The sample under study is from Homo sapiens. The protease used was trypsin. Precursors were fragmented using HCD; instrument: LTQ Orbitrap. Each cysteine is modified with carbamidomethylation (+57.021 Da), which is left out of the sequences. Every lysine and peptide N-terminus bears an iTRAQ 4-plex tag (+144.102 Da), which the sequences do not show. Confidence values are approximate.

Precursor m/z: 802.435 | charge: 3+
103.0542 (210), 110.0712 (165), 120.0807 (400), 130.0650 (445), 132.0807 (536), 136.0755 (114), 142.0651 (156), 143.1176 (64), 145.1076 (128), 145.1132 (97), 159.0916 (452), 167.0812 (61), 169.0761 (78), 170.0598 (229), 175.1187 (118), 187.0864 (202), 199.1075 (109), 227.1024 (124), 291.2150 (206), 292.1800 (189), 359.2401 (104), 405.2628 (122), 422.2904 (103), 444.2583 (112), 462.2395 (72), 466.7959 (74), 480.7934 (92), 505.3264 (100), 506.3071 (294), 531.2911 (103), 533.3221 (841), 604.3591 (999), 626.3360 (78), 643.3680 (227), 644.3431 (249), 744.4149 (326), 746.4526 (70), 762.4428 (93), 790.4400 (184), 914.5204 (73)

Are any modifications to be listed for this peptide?
No modifications to list.

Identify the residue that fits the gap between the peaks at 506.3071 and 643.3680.
The separation is 137.0609, consistent with histidine (H) at residue mass 137.0589.

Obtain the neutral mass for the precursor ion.
The calculation (m/z − 1.00728) × 3 returns 2404.283 Da.

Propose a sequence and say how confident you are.
FIQAWQSLPEFGITHFIAR 0.99

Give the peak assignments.
175.1187: y1, 359.2401: y3, 506.3071: y4, 643.3680: y5, 744.4149: y6, 914.5204: y8, 531.2911: y9^2, 644.3431: y11^2, 292.1800: b1, 405.2628: b2, 533.3221: b3, 604.3591: b4, 790.4400: b5, 626.3360: y5-NH3, 505.3264: a3, 762.4428: a5, 199.1075: int. PE-CO, 227.1024: int. PE, 110.0712: immonium H, 120.0807: immonium F, 159.0916: immonium W, 145.1076: whole tag

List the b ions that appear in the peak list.
b1, b2, b3, b4 and b5.